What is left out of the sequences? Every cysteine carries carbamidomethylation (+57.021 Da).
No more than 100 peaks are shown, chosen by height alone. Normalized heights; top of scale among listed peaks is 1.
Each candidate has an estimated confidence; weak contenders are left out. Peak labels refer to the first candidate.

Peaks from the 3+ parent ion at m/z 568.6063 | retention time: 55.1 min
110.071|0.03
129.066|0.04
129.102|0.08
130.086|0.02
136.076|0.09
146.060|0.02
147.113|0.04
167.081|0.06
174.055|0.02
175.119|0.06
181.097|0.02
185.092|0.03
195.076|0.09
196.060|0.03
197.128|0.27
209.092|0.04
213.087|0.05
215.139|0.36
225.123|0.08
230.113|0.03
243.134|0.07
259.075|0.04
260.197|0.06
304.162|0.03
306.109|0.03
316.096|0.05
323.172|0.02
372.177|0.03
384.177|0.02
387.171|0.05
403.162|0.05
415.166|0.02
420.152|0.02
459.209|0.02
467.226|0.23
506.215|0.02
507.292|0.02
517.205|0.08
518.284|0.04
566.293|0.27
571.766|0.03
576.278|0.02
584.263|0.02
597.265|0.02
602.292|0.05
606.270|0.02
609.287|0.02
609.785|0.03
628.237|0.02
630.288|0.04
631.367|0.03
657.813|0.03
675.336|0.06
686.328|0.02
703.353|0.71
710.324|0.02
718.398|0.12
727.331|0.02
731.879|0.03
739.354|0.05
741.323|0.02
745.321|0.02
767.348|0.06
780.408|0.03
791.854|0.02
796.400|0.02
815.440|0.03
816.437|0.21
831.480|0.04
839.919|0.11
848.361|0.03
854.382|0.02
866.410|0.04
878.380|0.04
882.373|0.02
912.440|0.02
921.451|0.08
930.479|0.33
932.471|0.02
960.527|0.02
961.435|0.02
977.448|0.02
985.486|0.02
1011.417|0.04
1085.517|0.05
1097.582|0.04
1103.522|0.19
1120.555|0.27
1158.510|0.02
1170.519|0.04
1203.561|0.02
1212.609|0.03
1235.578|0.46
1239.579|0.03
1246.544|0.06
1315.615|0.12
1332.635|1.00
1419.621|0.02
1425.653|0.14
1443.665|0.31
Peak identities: 110.071 = imm H; 136.076 = imm Y; 175.119 = y1; 185.092 = internal-PD-CO; 213.087 = internal-PD; 215.139 = a2; 225.123 = b2-H2O; 243.134 = b2; 304.162 = y2; 306.109 = internal-DW[Trp->Kynurenin]; 372.177 = b3; 403.162 = internal-PDW[Trp->Kynurenin]; 420.152 = internal-DW[Trp->Kynurenin]N; 467.226 = y3; 517.205 = internal-PDW[Trp->Kynurenin]N; 566.293 = y4; 584.263 = b5; 609.287 = y9-H2O++; 609.785 = y9-NH3++; 630.288 = internal-PDW[Trp->Kynurenin]NI; 657.813 = y10-H2O++; 686.328 = y5-NH3; 703.353 = y5; 767.348 = internal-PDW[Trp->Kynurenin]NIH; 816.437 = y6; 930.479 = y7; 1103.522 = y8-NH3; 1120.555 = y8; 1235.578 = y9; 1315.615 = y10-NH3; 1332.635 = y10; 1443.665 = y11-H2O
Interpretation: EIEPDW[Trp->Kynurenin]NIHVYER
Assignment confidence: 90%
PTMs: oxidation to kynurenine on W6
Formula: C76H110N20O25
Calculated monoisotopic mass: 1702.7951 Da
Explained intensity: 66%
Bond coverage: 11 of 12
Protein: Probable malate:quinone oxidoreductase 2 (mqo2, P65424)
Residues: 27-39
Observed mass: 1702.797 Da
Order taken from the database: E1-I2

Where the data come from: Organism of origin: Staphylococcus aureus. For digestion, trypsin was used. The mass spectrometer was Orbitrap Fusion Lumos.